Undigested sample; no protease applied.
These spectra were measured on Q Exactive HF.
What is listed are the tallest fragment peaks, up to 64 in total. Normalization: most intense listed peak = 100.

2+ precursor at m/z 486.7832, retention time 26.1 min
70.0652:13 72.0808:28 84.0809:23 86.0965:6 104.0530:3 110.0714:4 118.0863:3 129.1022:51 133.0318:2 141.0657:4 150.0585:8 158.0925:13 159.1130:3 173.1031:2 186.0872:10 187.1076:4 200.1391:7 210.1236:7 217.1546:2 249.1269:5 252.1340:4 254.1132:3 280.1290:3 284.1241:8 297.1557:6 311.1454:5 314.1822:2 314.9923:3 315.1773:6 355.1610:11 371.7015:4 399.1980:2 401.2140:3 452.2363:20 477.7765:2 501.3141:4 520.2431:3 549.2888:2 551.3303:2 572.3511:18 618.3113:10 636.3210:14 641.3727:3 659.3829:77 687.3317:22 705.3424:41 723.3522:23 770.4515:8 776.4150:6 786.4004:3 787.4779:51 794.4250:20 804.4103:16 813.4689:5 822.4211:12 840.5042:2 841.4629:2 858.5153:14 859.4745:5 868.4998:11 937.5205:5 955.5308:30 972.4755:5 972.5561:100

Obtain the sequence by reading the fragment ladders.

The uncharged mass of the precursor at m/z 486.7832 (2+) is 971.552 Da.

y series, C-terminal end first, starting from the mass of water plus a proton (19.018):
y ion 501.3141: +482.2963 = a stretch that the mass alone does not identify
y ion 572.3511: +71.0370 = A
y ion 659.3829: +87.0318 = S
y ion 787.4779: +128.0950 = K
y ion 858.5153: +71.0374 = A
Subtracting the last y ion from MH+: 114.04 = N

b series (read from the N-terminus; start 1.007, a proton):
b2 186.0872: +185.0799 = possibly A + N, or G + Q
b3 314.1822: +128.0950 = K
b4 401.2140: +87.0318 = S
b ion 841.4629: +440.2489 = a stretch that the mass alone does not identify
Last b -> MH+ - H2O (whole peptide): 113.09 = L/I

Given the precursor mass, the b ion at 841.4629 and the y ion at 501.3141 break bonds that are 369.21 apart: a stretch that the mass alone does not identify

Partial sequence: NAKSA(369.21 Da)L. L = Leu or Ile.

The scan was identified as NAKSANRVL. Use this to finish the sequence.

The gap of 369.21 is NRV, calculated 369.212.
Its calculated mass is 971.551 Da, and the precursor gives 971.552.

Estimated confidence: 0.99
Assigned peaks: 501.3141 -> y4; 572.3511 -> y5; 659.3829 -> y6; 787.4779 -> y7; 858.5153 -> y8; 186.0872 -> b2; 314.1822 -> b3; 401.2140 -> b4; 371.7015 -> b7²⁺; 841.4629 -> b8; 641.3727 -> y6-H2O; 770.4515 -> y7-NH3; 840.5042 -> y8-H2O; 297.1557 -> b3-NH3; 158.0925 -> a2; 813.4689 -> a8; 477.7765 -> precursor-H2O²⁺; 972.5561 -> precursor; 72.0808 -> imm(V); 84.0809 -> imm(K-NH3); 86.0965 -> imm(L/I)